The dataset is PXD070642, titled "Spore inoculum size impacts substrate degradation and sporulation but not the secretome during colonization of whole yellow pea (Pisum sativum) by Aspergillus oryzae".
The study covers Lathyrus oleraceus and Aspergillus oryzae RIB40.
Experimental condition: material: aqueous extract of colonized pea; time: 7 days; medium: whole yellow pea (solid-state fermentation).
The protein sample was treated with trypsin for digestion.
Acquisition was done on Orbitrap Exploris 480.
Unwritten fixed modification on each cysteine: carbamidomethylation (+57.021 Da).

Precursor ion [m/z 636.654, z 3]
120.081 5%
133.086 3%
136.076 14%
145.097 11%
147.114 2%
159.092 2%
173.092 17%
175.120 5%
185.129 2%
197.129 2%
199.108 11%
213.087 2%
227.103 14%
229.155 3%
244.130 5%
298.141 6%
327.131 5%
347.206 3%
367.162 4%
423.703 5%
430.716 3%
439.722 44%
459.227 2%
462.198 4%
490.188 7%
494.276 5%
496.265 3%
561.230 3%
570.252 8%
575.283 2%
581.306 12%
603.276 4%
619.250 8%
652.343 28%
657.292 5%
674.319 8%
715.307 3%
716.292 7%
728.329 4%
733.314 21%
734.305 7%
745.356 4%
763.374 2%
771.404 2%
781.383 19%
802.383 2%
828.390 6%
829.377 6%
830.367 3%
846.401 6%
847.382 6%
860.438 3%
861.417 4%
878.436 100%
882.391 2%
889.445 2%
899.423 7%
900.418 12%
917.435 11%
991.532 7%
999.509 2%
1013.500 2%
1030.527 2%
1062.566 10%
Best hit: TAAPDNYLALPEASFTAR (0.99)
Formula: C85H130N22O28 | Matched intensity: 84% | Bond coverage: 13 of 17 | From protein: DNA, SC001 (AO090001000406, Q2UND8) | Protein's organism: Aspergillus oryzae | Observed mass: 1906.940 Da | Order taken from the database: T1-A2, P4-N6, T16-A17
Labelled peaks: 878.436 y8 | 439.722 y8^2+ | 652.343 y6 | 733.314 b7 | 781.383 y7 | 173.092 b2 | 136.076 imm(Y) | 227.103 int(PE) | 581.306 y5 | 900.418 b9-NH3 | 199.108 int(PE-CO) | 917.435 b9 | 145.097 a2 | 1062.566 y10 | 674.319 int(PDNYLA) | 570.252 b6 | 991.532 y9 | 899.423 b9-H2O | 716.292 b7-NH3 | 829.377 b8-NH3 | 846.401 b8 | 298.141 int(PEA) | 828.390 b8-H2O | 494.276 y4 | 120.081 imm(F) | 244.130 b3 | 175.120 y1 | 327.131 int(PDN) | 603.276 int(PDNYL) | 861.417 y8-NH3 | 860.438 y8-H2O | 430.716 y8-H2O^2+ | 347.206 y3 | 496.265 y9^2+ | 715.307 b7-H2O | 763.374 y7-H2O | 1030.527 b10 | 213.087 int(PD) | 889.445 a9 | 185.129 int(LA) | 1013.500 b10-NH3